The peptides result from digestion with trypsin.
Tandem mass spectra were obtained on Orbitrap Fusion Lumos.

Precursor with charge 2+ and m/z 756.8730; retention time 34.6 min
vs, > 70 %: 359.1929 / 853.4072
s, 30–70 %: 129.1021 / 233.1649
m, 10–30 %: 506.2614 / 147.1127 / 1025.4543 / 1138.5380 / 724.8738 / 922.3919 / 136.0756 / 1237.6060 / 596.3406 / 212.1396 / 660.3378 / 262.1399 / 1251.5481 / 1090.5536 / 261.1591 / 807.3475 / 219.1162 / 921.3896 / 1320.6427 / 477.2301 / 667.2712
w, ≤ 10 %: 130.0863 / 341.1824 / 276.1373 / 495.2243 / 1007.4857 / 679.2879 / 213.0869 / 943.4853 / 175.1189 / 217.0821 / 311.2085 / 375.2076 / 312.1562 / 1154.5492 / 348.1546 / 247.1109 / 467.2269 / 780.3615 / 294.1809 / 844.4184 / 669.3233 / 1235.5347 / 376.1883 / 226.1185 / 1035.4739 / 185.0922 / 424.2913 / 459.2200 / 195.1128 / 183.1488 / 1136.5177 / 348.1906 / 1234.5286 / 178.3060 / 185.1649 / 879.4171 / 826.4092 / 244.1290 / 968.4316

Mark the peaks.
147.1127 y1 +K; 262.1399 y2 +D; 359.1929 y3 +P; 506.2614 y4 +F; 669.3233 y5 +Y; 853.4072 y7 +PS; 968.4316 y8 +D; 1025.4543 y9 +G; 1138.5380 y10 +I; 1237.6060 y11 +V; 276.1373 b2 +KM[Oxidation]; 375.2076 b3 +V; 660.3378 b6 +IGD; 844.4184 b8 +PS; 1007.4857 b9 +Y; 1154.5492 b10 +F; 129.1021 y1-H2O; 130.0863 y1-NH3; 244.1290 y2-H2O; 341.1824 y3-H2O; 1320.6427 y12-CH4SO; 212.1396 b2-CH4SO; 311.2085 b3-CH4SO; 424.2913 b4-CH4SO; 596.3406 b6-CH4SO; 826.4092 b8-H2O; 943.4853 b9-CH4SO; 1090.5536 b10-CH4SO; 724.8738 parent-CH4SO++; 185.0922 int(PS); 213.0869 int(DP); 219.1162 int(M[Oxidation]V-CO); 247.1109 int(M[Oxidation]V); 348.1546 int(PSY); 495.2243 int(PSYF); 136.0756 immonium Y

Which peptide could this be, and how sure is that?
1) KM[Oxidation]VIGDPSYFPDK 99%

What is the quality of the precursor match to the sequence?
The expected m/z is 756.8738, making the error -1.0 ppm.